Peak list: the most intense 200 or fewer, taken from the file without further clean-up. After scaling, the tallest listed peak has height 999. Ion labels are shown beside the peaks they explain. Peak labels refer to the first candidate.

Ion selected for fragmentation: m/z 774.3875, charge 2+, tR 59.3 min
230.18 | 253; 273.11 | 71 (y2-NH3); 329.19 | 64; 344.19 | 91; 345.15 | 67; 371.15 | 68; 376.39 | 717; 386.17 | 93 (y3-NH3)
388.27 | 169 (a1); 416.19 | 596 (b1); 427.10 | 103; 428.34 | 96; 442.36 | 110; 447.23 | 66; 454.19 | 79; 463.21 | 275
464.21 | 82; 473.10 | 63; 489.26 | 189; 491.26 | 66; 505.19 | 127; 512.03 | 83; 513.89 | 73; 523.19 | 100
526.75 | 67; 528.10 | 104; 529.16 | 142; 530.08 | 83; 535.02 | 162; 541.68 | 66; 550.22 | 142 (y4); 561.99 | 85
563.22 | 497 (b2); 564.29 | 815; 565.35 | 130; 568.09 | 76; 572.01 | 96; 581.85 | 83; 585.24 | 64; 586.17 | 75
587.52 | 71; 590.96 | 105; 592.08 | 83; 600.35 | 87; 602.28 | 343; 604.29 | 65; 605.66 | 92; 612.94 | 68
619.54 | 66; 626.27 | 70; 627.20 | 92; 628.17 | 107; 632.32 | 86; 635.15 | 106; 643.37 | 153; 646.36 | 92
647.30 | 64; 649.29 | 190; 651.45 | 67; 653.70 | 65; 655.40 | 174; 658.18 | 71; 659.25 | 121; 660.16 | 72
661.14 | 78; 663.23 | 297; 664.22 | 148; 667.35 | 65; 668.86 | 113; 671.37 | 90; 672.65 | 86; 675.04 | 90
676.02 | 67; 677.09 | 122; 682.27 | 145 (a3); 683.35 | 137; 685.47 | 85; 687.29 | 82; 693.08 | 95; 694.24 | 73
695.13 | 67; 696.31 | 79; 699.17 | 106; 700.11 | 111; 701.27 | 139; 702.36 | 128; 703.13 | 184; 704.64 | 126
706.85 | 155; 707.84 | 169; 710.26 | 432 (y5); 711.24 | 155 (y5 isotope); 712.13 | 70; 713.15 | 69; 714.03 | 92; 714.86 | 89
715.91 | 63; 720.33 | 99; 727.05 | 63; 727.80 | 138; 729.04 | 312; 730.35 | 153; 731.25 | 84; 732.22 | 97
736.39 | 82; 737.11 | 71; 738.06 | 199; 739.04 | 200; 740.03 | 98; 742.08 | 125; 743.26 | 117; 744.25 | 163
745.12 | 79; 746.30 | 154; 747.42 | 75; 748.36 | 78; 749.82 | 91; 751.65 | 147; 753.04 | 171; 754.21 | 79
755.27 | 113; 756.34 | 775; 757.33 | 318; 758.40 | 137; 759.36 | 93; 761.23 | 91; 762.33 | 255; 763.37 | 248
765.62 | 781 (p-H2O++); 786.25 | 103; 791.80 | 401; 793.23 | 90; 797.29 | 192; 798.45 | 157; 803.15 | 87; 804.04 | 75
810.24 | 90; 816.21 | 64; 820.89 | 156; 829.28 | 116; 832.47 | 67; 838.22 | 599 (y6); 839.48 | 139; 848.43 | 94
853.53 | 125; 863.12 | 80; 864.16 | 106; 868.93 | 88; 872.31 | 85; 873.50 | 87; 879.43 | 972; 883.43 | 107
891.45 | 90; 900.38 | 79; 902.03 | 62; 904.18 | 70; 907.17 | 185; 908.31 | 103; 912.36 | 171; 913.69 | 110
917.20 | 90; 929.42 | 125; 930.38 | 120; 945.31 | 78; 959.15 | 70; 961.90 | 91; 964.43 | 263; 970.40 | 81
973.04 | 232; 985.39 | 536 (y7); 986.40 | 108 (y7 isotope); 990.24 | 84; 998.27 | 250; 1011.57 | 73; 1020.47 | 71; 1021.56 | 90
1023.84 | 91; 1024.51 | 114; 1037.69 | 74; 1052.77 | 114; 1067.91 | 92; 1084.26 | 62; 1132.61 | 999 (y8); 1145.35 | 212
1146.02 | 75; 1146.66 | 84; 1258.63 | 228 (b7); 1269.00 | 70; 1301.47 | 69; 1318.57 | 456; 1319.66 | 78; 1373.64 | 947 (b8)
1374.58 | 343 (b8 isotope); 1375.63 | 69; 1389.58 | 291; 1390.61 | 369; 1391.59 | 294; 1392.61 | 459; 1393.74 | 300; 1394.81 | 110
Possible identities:
* (tmt)-WFFQC(cam)FLDR (99%)
Modified residues: a TMT 6/10/11-plex tag on the N-terminus and carbamidomethylation on C5
Theoretical neutral mass: 1546.7594 Da
Intensity explained: 21%
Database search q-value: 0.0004
Protein's organism: Homo sapiens
Order not shown by the fragments: F6-L7

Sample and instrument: Species of origin: Homo sapiens. Sample conditions: material: cells (streptavidin-enriched proximity-labeled proteins); genotype: doxycycline-inducible AT1R-APEX overexpression; extract: biotin-streptavidin enrichment; method: TMT multiplexed labeling, Orbitrap. Proteins were digested with trypsin. MS2 fragmentation method: CID. Fragments were measured at unit resolution, so match them within 0.5 m/z.